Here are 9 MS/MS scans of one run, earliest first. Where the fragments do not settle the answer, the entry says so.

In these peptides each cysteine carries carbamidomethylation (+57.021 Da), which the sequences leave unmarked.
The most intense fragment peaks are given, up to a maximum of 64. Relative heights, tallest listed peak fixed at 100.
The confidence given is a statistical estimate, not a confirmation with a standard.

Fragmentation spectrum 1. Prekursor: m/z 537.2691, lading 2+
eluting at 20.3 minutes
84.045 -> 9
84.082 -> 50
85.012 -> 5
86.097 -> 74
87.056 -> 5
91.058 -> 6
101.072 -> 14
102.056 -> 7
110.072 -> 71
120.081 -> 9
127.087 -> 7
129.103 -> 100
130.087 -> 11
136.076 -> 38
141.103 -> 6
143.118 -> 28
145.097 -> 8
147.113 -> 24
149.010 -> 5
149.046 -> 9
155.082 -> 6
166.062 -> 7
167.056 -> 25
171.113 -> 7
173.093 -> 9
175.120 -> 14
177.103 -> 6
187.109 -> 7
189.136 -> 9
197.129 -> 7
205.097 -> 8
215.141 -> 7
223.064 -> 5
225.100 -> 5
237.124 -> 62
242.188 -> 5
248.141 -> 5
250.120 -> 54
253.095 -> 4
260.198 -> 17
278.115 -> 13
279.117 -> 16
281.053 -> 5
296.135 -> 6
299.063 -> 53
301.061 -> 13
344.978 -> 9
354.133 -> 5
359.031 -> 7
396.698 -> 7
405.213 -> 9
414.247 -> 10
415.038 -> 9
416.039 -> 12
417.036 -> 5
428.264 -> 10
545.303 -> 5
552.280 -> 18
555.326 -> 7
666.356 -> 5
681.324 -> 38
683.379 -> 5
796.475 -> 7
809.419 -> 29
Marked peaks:
84.045 E-H2O immonium
84.082 K-NH3 immonium
102.056 E immonium
120.081 F immonium
136.076 Y immonium
175.120 y1
237.124 a2
396.698 y6-NH3++
405.213 y6++
552.280 y4
681.324 y5
809.419 y6
Rank 1: TYKESFE[Methyl]R, leaning, 65%

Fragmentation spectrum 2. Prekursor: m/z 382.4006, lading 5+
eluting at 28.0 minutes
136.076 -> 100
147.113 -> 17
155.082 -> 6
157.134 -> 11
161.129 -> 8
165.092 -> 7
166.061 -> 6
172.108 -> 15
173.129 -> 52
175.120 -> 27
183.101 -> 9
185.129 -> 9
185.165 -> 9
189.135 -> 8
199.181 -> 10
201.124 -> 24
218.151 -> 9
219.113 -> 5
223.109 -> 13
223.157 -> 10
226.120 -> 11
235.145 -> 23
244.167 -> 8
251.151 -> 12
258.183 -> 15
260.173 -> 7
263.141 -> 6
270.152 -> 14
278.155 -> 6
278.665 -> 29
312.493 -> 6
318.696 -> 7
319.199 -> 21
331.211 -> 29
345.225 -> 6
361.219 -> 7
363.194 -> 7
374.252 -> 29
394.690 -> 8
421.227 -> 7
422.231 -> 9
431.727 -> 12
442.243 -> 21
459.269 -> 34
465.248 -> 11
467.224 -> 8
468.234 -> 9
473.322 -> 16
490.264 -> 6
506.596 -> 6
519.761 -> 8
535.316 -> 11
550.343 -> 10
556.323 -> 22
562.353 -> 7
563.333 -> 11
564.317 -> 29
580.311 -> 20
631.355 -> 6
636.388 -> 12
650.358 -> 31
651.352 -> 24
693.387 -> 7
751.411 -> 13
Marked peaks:
172.108 y1-NH3
189.135 y1
260.173 y2
270.152 y5-NH3++
278.665 y5++
331.211 y3
442.243 y4-NH3
459.269 y4
556.323 y5
693.387 y6
Rank 1: M[Oxidation]PGVGEHQIHIHPQAAR[Methyl], doubtful, 20%; alternatively MP[Oxidation]GVGEHQIHIHPQAAR[Methyl], doubtful, 15%

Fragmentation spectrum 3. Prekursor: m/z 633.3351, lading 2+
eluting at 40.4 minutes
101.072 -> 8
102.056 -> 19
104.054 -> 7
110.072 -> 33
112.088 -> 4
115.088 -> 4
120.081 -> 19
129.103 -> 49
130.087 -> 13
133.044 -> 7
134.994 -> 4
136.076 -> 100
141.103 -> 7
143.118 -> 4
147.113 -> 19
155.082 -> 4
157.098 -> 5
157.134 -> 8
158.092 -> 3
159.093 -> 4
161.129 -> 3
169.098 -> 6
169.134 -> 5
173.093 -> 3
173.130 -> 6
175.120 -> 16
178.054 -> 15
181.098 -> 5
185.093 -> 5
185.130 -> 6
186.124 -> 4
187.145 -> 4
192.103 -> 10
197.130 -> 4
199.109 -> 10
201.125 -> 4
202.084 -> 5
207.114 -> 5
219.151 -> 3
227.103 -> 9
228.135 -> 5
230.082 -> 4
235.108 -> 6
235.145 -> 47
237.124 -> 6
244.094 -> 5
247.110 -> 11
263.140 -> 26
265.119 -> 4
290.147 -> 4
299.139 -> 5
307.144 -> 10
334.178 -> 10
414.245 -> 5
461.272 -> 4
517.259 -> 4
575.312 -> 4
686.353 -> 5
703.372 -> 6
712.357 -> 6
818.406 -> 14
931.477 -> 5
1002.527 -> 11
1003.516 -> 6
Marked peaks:
101.072 Q immonium
129.103 y1-H2O
130.087 y1-NH3
136.076 Y immonium
147.113 y1
157.134 internal AL-CO
185.130 internal AL
202.084 internal NS
207.114 internal YA-CO
228.135 internal NL
235.108 internal YA
235.145 a2
244.094 internal DQ
263.140 b2
334.178 b3
461.272 y4
575.312 y5
686.353 y6-NH3
703.372 y6
818.406 y7
931.477 y8
1002.527 y9
Rank 1: VYALDQNSNLK selected as M+1, confident, 99%
Mods: none; Bond coverage: 7 of 10; Source protein: Pyrrolo-quinoline quinone repeat domain-containing protein (yxaL_1, Q1Q1C6)

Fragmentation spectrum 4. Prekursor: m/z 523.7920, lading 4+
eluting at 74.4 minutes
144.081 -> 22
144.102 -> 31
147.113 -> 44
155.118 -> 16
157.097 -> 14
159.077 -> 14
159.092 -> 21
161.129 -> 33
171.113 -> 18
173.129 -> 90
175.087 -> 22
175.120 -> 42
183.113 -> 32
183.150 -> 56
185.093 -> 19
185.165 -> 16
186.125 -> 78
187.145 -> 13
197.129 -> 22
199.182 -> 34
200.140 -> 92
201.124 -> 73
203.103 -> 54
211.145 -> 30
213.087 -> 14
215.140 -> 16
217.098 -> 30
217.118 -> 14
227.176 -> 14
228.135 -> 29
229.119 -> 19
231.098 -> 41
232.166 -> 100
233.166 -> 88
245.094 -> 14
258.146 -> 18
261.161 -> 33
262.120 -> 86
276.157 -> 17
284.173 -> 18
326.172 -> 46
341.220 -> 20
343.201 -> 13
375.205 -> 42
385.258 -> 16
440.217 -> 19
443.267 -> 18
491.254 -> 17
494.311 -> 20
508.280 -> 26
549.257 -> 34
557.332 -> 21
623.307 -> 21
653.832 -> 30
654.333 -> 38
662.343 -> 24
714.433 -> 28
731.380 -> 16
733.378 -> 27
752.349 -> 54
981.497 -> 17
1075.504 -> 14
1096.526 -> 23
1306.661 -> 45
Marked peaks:
147.113 y1
200.140 y2-H2O
201.124 y2-NH3
233.166 a2
261.161 b2
326.172 internal PID
341.220 internal NLL
343.201 y3-H2O
375.205 b3
491.254 y8++
508.280 y4
623.307 y5
653.832 y11++
654.333 y11++ isotope
752.349 y6
981.497 y8
1096.526 y9
1306.661 y11
Rank 1: IFNLLGKPIDTKEDFE[Methyl]AK, tentative, 55%; alternatively IFNLLGKPIDTKEDFEAK[Methyl], doubtful, 30%
Source protein: ATP synthase subunit beta (atpD, Q1Q3H0)

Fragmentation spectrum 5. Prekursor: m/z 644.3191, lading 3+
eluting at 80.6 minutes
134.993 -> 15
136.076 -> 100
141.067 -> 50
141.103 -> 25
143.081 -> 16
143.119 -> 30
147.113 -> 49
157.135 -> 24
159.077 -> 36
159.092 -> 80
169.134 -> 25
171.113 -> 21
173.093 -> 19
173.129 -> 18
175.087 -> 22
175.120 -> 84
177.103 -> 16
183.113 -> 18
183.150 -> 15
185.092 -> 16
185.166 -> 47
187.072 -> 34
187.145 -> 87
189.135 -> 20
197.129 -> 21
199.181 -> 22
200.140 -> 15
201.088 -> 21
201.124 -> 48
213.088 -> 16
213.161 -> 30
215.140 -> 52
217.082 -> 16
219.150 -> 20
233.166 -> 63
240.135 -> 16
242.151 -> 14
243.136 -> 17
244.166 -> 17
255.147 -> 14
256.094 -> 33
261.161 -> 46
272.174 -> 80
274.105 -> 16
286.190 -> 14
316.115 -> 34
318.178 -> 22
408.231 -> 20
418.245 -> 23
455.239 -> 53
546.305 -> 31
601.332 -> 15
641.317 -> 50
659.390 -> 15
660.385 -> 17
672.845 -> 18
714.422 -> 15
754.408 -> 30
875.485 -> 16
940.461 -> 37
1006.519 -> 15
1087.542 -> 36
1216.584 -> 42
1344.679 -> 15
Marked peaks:
141.067 b2-H2O
159.077 b2
159.092 W immonium
175.120 y1
256.094 b3-H2O
274.105 b3
316.115 internal DAE
318.178 y2
455.239 y3
641.317 y4
672.845 y10++
754.408 y5
940.461 y7
1087.542 y8
1216.584 y9
1344.679 y10
Rank 1: GTDAEIKEFGELWHE[Methyl]R, leaning, 80%; alternatively GTDAEIKEFGELWHER[Methyl], doubtful, 10%

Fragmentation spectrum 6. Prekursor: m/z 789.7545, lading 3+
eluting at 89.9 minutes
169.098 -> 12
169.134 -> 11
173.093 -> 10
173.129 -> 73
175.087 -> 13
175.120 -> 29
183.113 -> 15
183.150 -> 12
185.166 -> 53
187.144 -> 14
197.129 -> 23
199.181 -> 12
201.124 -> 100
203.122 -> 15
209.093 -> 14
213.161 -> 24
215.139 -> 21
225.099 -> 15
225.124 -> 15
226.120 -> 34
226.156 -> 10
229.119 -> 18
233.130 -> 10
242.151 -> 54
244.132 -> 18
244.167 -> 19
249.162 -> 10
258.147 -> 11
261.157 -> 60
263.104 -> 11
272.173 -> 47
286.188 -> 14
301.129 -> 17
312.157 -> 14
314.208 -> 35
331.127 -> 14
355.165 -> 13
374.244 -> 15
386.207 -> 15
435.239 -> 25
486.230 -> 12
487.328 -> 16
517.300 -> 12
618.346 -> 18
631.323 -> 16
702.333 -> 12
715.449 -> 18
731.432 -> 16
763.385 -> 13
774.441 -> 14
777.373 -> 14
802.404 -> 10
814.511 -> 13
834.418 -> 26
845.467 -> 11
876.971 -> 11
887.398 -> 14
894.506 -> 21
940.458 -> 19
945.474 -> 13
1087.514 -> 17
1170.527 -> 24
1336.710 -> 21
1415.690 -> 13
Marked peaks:
173.129 a2
183.113 b2-H2O
201.124 b2
244.132 y2-NH3
244.167 y4++
261.157 y2
314.208 b3
374.244 y3
487.328 y4
715.449 y6
814.511 y7
876.971 y16++
940.458 b17++
1087.514 b10
1415.690 b13
Rank 1: TVLYHSDGVDITNHVIDLLNK selected as M+1, confident, 99%
Mods: none; Bond coverage: 10 of 20

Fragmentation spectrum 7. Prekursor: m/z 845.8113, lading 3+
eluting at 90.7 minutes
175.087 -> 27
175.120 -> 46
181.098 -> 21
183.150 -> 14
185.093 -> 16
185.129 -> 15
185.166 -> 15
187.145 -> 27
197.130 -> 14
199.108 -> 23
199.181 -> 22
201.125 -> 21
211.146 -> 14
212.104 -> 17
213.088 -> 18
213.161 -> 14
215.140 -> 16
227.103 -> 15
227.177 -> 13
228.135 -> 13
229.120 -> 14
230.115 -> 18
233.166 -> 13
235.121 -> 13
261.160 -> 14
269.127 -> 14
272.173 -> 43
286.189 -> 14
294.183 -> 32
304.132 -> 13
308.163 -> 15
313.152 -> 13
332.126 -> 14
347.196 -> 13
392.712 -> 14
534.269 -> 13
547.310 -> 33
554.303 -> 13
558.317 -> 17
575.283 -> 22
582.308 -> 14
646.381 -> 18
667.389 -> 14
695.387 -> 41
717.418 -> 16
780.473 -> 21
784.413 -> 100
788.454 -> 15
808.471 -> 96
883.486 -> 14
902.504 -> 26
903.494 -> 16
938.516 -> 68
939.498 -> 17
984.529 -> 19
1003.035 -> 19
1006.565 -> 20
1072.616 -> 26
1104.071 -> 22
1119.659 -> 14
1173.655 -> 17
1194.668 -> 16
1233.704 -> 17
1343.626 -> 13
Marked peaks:
228.135 internal LGG
269.127 b2-NH3
347.196 y3
547.310 y5
582.308 b5
646.381 y6
667.389 a6
695.387 b6
717.418 y7
780.473 a7
788.454 y8
808.471 b7
902.504 y9
1006.565 b9
1072.616 y11
1119.659 b10
1173.655 y12
1194.668 b24++
1233.704 b12
Rank 1: ERPQAILPTLGGQTGLNAAVSLAEK selected as M+1, confident, 98%
Mods: none; Bond coverage: 15 of 24; Source protein: Carbamoyl phosphate synthase large chain (carB, Q1Q2K7)

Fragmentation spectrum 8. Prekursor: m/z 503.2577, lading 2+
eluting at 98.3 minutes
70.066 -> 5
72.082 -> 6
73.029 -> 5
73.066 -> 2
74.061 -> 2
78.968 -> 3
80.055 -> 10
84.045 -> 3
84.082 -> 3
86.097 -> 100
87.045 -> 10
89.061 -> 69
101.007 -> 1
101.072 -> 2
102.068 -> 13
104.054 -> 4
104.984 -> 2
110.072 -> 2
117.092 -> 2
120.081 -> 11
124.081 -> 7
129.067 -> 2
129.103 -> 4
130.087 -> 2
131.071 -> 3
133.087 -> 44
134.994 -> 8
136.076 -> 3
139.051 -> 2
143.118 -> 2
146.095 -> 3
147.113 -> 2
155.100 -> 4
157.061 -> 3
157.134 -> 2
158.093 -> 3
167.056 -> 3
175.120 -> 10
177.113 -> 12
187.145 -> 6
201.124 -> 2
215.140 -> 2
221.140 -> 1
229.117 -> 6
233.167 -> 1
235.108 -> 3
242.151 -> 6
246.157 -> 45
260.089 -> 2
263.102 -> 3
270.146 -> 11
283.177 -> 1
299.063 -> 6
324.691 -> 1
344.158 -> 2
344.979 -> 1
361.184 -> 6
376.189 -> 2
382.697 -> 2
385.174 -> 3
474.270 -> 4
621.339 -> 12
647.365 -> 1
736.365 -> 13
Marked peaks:
86.097 L/I immonium
120.081 F immonium
129.067 a2
139.051 b2-H2O
157.061 b2
158.093 y1-NH3
175.120 y1
235.108 internal DF-CO
242.151 a3
246.157 y2
263.102 internal DF
270.146 b3
344.158 y3-NH3
361.184 y3
376.189 internal LDF
385.174 b4
474.270 y4
621.339 y5
736.365 y6
Rank 1: [Formyl]-GALDFLDAR, fairly confident, 85%
Mods: formylation on the N-terminus; Bond coverage: 7 of 8; Source protein: Putative PQQ biosynthesis protein C (pqqC, Q1PYI1)

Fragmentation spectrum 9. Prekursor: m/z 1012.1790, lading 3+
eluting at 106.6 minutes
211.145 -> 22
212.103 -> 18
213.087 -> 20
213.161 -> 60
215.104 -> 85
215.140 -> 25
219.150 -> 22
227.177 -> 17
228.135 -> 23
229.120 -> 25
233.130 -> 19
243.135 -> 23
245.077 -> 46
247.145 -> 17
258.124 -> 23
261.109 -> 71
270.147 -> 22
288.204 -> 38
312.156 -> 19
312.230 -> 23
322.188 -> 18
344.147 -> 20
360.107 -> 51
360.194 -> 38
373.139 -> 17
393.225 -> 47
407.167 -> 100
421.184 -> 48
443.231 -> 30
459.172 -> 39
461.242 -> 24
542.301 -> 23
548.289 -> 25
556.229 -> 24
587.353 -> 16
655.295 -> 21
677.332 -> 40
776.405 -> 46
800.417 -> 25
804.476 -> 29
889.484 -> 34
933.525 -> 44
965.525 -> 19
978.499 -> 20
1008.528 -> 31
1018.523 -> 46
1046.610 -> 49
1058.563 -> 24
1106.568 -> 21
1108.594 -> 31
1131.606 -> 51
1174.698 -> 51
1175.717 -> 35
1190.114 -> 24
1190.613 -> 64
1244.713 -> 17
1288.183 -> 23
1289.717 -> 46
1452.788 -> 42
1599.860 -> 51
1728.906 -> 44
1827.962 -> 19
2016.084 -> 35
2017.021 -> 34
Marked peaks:
215.104 b2
312.156 internal DPV
322.188 y2
344.147 b3
360.107 internal DED
360.194 internal PVY
393.225 y3
459.172 b4
461.242 internal PVYT
556.229 b5
655.295 b6
804.476 y7
933.525 y8
1008.528 y17++
1046.610 y9
1108.594 y19++
1174.698 y10
1190.114 y20++
1190.613 y20++ isotope
1288.183 y22++
1289.717 y11
1452.788 y12
1599.860 y13
1728.906 y14
1827.962 y15
2016.084 y17
Rank 1: VDEDPVYTVSTVEFYDKLENALIAFR selected as M+1, confident, 99%
Mods: none; Bond coverage: 18 of 25

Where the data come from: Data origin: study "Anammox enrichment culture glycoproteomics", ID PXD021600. Species listed for the study: Candidatus Kuenenia stuttgartensis and Candidatus Brocadia sapporoensis. Sample conditions: material: enrichment culture biomass. Digestion was done with trypsin. Which instrument and fragmentation? Q Exactive and HCD.